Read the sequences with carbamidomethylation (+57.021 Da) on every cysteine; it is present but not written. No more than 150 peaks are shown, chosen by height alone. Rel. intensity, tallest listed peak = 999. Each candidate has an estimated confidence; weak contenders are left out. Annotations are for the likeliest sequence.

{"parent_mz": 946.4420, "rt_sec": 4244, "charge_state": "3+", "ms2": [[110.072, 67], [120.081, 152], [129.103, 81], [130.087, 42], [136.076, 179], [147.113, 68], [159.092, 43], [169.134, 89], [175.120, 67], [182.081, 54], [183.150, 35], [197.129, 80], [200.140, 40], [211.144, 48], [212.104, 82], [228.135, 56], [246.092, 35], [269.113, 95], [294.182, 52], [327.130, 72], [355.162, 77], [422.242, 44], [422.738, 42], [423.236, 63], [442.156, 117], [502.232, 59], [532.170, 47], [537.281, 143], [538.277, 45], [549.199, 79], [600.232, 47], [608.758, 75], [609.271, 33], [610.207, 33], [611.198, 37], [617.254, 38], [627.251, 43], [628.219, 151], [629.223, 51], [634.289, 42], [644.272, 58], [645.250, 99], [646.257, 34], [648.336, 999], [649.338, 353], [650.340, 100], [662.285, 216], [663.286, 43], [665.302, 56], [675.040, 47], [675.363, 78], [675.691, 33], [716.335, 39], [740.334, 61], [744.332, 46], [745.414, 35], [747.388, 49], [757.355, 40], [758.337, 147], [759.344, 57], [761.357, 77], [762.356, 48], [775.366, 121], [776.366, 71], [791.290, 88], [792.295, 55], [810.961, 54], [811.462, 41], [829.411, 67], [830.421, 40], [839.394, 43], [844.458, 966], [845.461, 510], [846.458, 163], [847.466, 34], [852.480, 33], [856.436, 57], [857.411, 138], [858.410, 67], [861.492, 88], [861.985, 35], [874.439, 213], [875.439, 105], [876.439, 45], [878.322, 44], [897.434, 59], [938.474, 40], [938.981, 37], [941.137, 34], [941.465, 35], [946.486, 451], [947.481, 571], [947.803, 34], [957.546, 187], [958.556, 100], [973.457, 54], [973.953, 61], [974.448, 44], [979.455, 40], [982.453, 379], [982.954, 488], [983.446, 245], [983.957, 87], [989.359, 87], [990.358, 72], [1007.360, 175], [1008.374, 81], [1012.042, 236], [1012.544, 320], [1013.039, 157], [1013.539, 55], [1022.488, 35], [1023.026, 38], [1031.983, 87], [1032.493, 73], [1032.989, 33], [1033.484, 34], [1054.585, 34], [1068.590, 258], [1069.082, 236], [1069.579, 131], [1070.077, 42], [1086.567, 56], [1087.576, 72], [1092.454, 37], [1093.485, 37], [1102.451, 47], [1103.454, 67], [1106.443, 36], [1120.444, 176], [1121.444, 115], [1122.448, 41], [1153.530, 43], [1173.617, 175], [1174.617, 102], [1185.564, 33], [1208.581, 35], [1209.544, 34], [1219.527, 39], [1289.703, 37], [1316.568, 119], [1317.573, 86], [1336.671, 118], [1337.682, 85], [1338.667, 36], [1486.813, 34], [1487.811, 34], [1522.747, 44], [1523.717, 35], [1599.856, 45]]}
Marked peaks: 147.113 [y1 +K], 294.182 [y2 +F], 422.242 [y3 +Q], 648.336 [y5 +PE], 844.458 [y7 +PV], 422.738 [y7++], 957.546 [y8 +L], 1173.617 [y10 +SE], 1336.671 [y11 +Y], 1522.747 [y13 +GE], 982.453 [y17++], 1031.983 [y18++ +V], 549.199 [b5], 662.285 [b6 +I], 775.366 [b7 +L], 874.439 [b8 +V], 129.103 [y1-H2O], 130.087 [y1-NH3], 973.457 [y17-H2O++], 532.170 [b5-NH3], 644.272 [b6-H2O], 645.250 [b6-NH3], 757.355 [b7-H2O], 758.337 [b7-NH3], 857.411 [b8-NH3], 634.289 [a6], 169.134 [int. VP-CO], 183.150 [int. LP-CO], 197.129 [int. VP], 200.140 [int. NI-CO], 211.144 [int. LP], 212.104 [int. PN], 228.135 [int. NI], 246.092 [int. MN], 327.130 [int. PND], 355.162 [int. PEQ], 442.156 [int. PNDD], 502.232 [int. PEQF], 628.219 [int. PNDDGE], 120.081 [imm F], 136.076 [imm Y], 629.223 [int. PNDDGE 13C], 646.257 [b6-NH3 13C], 649.338 [y5 13C], 650.340 [y5 13C2], 663.286 [b6 13C], 759.344 [b7-NH3 13C], 776.366 [b7 13C], 845.461 [y7 13C], 846.458 [y7 13C2], 847.466 [y7 13C3], 858.410 [b8-NH3 13C], 875.439 [b8 13C], 876.439 [b8 13C2], 958.556 [y8 13C], 973.953 [y17-H2O++ 13C], 974.448 [y17-H2O++ 13C2], 982.954 [y17++ 13C], 1032.493 [y18++ 13C], 1032.989 [y18++ 13C2], 1033.484 [y18++ 13C3], 1174.617 [y10 13C], 1337.682 [y11 13C]
Proposed sequence: SSEMNILVPNDDGEYSELPVPEQFK - 99%
Mass error: -2.5 ppm | Explained intensity: 55% | Bond coverage: 13 of 24 | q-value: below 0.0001 | Neutral mass: 2836.304 Da

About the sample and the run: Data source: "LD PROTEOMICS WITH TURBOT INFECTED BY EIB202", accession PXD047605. Source species: Scophthalmus maximus. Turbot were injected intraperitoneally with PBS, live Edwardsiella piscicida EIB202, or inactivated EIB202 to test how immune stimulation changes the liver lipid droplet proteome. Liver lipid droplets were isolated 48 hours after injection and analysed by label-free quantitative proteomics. The sample: material: liver lipid droplets; time: 48 hours post-injection; treatment: PBS injection (control). Proteins were proteolysed with trypsin. Mass spectrometer Q Exactive HF, fragmentation HCD.